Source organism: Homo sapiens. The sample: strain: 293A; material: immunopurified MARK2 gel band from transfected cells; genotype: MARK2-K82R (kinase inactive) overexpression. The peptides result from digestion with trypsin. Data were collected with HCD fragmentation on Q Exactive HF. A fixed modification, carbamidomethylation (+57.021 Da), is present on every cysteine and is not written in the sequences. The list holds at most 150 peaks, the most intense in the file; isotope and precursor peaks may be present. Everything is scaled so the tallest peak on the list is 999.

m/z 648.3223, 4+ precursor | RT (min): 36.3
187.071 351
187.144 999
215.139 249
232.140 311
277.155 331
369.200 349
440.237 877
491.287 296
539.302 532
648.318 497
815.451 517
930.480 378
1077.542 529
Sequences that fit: {"TLYLVMEYASGGEVFDYLVAHGR": 0.90}
PTMs: none
Chemical formula: C119H176N28O35S
Backbone bonds with an ion: 9 of 22
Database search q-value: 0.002
Neutral mass: 2589.260 Da
Stretches of unproven order: T1-L2, Y3-L4, V5-V14, Y17-L18, G22-R23
Peak identities:
* 187.071 = GE internal
* 187.144 = a2
* 215.139 = b2
* 232.140 = y2
* 277.155 = LY internal
* 369.200 = y3
* 440.237 = y4
* 491.287 = b4
* 539.302 = y5
* 648.318 = precursor 4+
* 815.451 = y7
* 930.480 = y8
* 1077.542 = y9